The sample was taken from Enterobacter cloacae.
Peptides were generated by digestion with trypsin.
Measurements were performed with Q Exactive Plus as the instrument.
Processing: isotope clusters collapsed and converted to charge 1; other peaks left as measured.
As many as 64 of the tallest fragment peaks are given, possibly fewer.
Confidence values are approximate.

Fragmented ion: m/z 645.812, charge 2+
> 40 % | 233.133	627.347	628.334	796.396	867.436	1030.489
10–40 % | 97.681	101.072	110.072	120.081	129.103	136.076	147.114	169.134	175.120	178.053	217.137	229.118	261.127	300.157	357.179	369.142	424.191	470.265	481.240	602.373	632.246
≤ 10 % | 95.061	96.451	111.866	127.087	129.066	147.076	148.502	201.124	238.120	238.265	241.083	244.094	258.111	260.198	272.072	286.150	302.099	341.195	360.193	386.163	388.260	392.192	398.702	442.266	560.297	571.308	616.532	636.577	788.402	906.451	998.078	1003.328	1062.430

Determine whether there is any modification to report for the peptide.
Reportable modification: yes; oxidation on M1.

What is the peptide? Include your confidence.
M(+15.99)IYAPTQEHGK
Posterior probability: 99%

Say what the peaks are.
imm Q: 101.072
imm H: 110.072
y1-H2O: 129.103
imm Y: 136.076
y1: 147.114
a2: 233.133
b2: 261.127
y3: 341.195
b3-CH4SO: 360.193
y7^2+: 398.702
b3: 424.191
y7: 796.396
y8: 867.436
y9: 1030.489